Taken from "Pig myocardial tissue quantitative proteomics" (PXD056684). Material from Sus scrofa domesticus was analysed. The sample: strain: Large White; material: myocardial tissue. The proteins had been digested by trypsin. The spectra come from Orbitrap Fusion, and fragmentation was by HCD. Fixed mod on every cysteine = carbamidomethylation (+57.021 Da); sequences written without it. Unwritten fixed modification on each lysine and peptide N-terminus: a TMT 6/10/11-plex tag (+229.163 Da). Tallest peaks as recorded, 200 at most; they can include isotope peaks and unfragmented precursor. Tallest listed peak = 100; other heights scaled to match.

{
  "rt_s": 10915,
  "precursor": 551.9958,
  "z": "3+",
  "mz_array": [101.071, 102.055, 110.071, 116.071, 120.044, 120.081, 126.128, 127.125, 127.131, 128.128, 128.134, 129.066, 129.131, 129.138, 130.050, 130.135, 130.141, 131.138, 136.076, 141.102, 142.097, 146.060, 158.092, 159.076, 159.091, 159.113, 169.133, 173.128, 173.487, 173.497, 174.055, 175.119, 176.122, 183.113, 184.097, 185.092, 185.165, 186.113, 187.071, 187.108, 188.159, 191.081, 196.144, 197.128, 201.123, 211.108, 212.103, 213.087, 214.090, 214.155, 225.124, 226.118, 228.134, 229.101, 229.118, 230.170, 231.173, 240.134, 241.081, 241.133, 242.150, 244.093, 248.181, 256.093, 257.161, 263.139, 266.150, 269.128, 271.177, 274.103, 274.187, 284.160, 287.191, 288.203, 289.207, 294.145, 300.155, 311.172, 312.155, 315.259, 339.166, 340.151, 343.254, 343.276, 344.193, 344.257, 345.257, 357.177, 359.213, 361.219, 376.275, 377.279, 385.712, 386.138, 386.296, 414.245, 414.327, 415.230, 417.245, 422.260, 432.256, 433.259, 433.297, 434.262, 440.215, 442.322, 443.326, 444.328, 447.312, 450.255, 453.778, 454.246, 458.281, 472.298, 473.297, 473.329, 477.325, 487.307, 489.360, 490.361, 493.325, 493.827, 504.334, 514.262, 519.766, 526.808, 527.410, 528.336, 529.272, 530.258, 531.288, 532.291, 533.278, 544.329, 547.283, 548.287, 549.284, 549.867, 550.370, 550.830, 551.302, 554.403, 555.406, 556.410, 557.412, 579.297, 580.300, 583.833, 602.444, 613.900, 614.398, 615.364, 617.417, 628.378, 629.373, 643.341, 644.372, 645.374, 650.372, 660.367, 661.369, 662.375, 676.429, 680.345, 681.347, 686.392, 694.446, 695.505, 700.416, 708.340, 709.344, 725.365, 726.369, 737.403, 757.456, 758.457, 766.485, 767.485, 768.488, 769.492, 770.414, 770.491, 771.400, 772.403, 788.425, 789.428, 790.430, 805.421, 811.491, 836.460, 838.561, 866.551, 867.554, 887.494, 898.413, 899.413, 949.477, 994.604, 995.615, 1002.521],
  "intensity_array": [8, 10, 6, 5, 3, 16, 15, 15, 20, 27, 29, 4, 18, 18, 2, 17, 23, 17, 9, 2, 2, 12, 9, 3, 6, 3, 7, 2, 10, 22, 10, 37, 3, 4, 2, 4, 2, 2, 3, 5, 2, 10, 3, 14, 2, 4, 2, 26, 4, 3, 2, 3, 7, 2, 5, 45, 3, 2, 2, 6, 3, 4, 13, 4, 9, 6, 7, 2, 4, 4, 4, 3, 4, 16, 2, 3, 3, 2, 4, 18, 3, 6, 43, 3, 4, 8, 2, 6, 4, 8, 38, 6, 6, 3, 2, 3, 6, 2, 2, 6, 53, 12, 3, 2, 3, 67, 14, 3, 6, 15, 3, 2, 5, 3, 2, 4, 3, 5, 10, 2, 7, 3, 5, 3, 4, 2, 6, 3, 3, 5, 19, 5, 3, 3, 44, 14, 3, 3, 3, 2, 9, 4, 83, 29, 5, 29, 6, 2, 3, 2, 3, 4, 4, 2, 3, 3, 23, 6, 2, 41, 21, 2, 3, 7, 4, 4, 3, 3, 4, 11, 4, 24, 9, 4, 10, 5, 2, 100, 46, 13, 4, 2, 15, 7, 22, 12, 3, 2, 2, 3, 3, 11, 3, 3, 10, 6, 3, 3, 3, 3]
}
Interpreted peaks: y1 (175.119), y2 (274.187), y3 (361.219), y4 (432.256), y5 (547.283), y6 (660.367), y7 (788.425), y8 (887.494), y9 (1002.521), b1 (343.254), b2 (442.322), b3 (555.406), b5 (767.485), b6 (866.551), b7 (994.604), y1-NH3 (158.092), y2-NH3 (257.161), y3-NH3 (344.193), y4-H2O (414.245), y4-NH3 (415.230), y5-H2O (529.272), y5-NH3 (530.258), y6-NH3 (643.341), y7-H2O (770.414), y7-NH3 (771.400), y7-H2O++ (385.712), a1 (315.259), a2 (414.327), a3 (527.410), a6 (838.561), AS internal (159.076), SV-CO internal (159.113), PD-CO internal (185.092), DA internal (187.071), SV internal (187.108), LD-CO internal (201.123), PD internal (213.087), QL-CO internal (214.155), VQ internal (228.134), LD internal (229.118), QL internal (242.150), DAS-H2O internal (256.093), DAS internal (274.103), LDA internal (300.155), PDV internal (312.155), QLD internal (357.177), PDVQ internal (440.215), imm(Q) (101.071), whole tag (230.170), tag reporter (126.128), tag reporter (127.125), tag reporter (127.131), tag reporter (128.128), tag reporter (128.134), tag reporter (129.131), tag reporter (129.138), tag reporter (130.135), tag reporter (130.141), tag reporter (131.138), y1 isotope (176.122), PD internal isotope (214.090), whole tag isotope (231.173), b1 isotope (344.257), b1 2nd isotope (345.257), y4 isotope (433.259), y4 2nd isotope (434.262), b2 isotope (443.326), b2 2nd isotope (444.328), y5 isotope (548.287), b3 isotope (556.410), b3 2nd isotope (557.412), y6 isotope (661.369), y6 2nd isotope (662.375), b5 isotope (768.488), b5 2nd isotope (769.492), b5 3rd isotope (770.491), y7-NH3 isotope (772.403), y7 isotope (789.428), y7 2nd isotope (790.430), b6 isotope (867.554), b7 isotope (995.615)
Putative peptide: IVLPDVQLDASVR (prob. 0.99)
Modified residues: only the fixed ones | Molecular formula: C71[13C]4H129N18[15N]O22 | Theoretical neutral mass: 1652.9664 Da | Intensity explained: 63% | Backbone bonds with an ion: 12 of 12 | Precursor neutral mass: 1652.966 Da